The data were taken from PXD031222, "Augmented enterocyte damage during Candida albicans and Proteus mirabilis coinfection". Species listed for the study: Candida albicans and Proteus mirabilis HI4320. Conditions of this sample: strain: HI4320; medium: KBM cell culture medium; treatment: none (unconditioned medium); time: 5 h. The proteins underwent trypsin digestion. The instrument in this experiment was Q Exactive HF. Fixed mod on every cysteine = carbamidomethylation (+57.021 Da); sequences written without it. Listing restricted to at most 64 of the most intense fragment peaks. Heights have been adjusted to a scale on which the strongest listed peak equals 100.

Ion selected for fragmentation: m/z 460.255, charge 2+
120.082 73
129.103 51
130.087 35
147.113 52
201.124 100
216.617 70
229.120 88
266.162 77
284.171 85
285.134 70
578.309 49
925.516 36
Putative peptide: LDIFFHK
Chance of being right: 98%
PTMs: none
Elemental formula: C46H66N10O10
Calculated mass: 918.4963 Da
Intensity explained: 87%
Bond coverage: 4 of 6
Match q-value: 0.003
Protein match: Cyclopropane-fatty-acyl-phospholipid synthase (cfa, B4EWN2)
Organism: Proteus mirabilis
Neutral mass: 918.495 Da
Stretches of unproven order: L1-D2
Fragment annotation:
Imm-F	120.082
y(1)-H2O	129.103
y(1)-NH3	130.087
y(1)	147.113
a(2)	201.124
b(2)	229.120
y(2)-H2O	266.162
y(2)	284.171
internal-FH	285.134
y(4)	578.309